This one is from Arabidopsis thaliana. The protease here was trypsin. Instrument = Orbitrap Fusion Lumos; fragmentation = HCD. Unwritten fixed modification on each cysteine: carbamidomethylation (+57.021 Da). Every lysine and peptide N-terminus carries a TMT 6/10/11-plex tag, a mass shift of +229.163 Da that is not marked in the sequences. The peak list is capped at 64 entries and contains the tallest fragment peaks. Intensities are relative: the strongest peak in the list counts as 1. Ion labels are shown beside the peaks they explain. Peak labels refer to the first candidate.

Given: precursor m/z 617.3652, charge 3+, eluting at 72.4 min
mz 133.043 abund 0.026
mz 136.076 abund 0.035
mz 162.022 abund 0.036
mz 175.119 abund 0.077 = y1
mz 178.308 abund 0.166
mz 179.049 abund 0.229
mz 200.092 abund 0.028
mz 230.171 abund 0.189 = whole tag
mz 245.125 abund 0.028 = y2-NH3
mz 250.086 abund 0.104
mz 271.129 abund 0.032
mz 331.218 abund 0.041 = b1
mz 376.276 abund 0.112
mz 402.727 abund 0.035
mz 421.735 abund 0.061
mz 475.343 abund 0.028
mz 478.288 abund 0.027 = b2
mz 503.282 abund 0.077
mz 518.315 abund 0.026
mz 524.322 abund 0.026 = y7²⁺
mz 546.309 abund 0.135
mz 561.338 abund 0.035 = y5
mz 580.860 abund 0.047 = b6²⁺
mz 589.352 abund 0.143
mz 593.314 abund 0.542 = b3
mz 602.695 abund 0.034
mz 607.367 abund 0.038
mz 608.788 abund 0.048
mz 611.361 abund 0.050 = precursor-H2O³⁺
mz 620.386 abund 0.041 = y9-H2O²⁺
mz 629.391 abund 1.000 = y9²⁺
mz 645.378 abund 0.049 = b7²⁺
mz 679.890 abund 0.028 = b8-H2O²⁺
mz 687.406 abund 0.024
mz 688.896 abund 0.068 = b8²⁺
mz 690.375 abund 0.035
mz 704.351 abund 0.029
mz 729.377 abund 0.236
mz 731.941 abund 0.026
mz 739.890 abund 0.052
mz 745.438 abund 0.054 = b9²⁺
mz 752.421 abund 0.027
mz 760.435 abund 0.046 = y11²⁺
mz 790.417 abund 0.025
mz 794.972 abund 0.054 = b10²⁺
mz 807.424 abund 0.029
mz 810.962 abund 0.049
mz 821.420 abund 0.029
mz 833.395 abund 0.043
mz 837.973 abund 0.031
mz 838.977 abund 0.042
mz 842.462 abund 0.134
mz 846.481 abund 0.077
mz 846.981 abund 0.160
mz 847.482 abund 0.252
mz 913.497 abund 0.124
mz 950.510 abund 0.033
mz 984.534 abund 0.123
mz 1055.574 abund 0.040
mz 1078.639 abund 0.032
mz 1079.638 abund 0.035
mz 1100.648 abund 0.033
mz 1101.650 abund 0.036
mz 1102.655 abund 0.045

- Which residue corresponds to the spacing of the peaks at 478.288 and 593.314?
  For a gap of 115.026, the match is aspartate (D), with residue mass 115.027.

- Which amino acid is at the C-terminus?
  R (arginine).

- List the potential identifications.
  TFDPIKESIVSR
P(correct): 99%
Other contenders: n/a

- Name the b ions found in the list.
  b1, b2, b3, b6, b7, b8, b9 and b10.